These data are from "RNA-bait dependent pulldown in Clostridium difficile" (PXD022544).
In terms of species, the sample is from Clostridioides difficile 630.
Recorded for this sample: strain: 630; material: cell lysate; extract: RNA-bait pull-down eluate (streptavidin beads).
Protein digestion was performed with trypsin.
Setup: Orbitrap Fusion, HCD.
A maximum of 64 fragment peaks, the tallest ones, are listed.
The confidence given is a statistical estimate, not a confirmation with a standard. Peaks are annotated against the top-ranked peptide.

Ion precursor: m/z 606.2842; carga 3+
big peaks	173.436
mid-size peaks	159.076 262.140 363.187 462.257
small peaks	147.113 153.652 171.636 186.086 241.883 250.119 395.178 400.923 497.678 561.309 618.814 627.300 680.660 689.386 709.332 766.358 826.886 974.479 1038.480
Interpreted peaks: 147.113 [y1], 262.140 [y2], 363.187 [y3], 462.257 [y4], 689.386 [y6], 1038.480 [y9], 627.300 [y11(2+)], 159.076 [b2], 974.479 [y9-CH4SO]
Possible identities:
1. TGQNYSKSDM[Oxidation]QVVTDK [0.99]
Chemical formula: C74H121N21O30S; Share of listed intensity explained: 41%; Bond coverage: 8 of 15; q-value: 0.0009; Source protein: Nitroreductase-family protein (CD630_11250, Q18AY4); Observed mass: 1815.831 Da